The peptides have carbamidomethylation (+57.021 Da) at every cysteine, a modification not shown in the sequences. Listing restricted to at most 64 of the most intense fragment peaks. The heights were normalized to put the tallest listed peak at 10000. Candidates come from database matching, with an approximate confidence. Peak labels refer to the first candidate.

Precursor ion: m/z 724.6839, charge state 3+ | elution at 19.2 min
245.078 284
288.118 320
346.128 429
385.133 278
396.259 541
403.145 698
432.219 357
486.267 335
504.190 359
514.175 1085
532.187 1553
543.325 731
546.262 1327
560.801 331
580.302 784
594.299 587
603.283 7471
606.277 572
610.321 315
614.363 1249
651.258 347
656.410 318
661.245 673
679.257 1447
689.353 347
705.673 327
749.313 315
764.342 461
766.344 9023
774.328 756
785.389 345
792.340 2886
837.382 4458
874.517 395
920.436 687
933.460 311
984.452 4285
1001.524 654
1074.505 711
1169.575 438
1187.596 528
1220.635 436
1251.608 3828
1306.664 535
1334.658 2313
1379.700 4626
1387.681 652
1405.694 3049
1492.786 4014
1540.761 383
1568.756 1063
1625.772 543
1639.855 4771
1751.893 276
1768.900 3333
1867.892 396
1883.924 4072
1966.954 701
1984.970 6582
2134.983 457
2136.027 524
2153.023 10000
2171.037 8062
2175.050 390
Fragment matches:
432.22,y3
546.26,y4
603.28,y5
766.34,y6
837.38,y7
984.45,y8
1251.61,y11
1379.70,y12
1492.79,y13
1639.86,y14
1768.90,y15
1883.92,y16
1984.97,y17
288.12,b3
403.15,b4
532.19,b5
679.26,b6
792.34,b7
920.44,b8
1074.51,b10
1187.60,b11
594.30,b11(2+)
1334.66,b12
1405.69,b13
1568.76,b14
1625.77,b15
749.31,y6-17
933.46,y16-18(2+)
1966.95,y17-18
385.13,b4-18
514.18,b5-18
661.25,b6-18
774.33,b7-18
1169.58,b11-18
1387.68,b13-18
504.19,a5
651.26,a6
764.34,a7
1306.66,a12
1540.76,a14
2171.04,precursor
245.08,DE internal
396.26,LKPG internal
486.27,PGIFA internal
Best match: GETDEFLKPGIFAYGNEQR selected as M+1 (0.90)
Molecular formula: C97H143N25O32
Explained intensity: 83%
Residues whose order the peaks leave open: G1-E2, P9-G10, E17-R19

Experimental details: The biological source of the sample is Akkermansia muciniphila ATCC BAA-835. Sample details: strain: ATCC BAA-835; treatment: monoculture; medium: BHI base medium; material: cell pellet; time: 24 h. Enzymatic digestion was performed using trypsin. For these measurements the instrument was timsTOF Pro.